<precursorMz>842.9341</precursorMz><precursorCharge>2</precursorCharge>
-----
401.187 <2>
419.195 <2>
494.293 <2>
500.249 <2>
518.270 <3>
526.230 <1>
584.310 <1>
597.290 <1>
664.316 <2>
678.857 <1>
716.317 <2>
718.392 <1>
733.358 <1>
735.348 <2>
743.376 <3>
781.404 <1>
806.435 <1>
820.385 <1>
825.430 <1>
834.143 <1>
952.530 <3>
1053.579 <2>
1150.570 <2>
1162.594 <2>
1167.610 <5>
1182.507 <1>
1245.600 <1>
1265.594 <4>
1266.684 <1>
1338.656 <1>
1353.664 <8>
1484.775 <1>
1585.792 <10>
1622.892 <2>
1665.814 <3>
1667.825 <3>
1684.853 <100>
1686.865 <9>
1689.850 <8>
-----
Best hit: VTMSVDTSKNQFSLK (probable)
Theoretical neutral mass: 1683.8502 Da
Mass error: +2.1 ppm
Share of listed intensity explained: 17%
Bonds covered: 6 of 14
Order not shown by the fragments: M3-S4, D6-Q11, S13-K15
What each peak is:
y14+	1585.792
y10+	1167.610
b5+	518.270
b5-H2O+	500.249
b4-H2O+	401.187
b4+	419.195
b7-H2O+	716.317
y10-NH3+	1150.570
y4+	494.293
y11+	1266.684
y13+	1484.775
y6-H2O+	718.392
y10++	584.310
b12+	1338.656

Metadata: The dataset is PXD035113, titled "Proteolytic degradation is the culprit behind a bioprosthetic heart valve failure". Species of origin: Homo sapiens. The digestion used trypsin. Instrument used: maXis.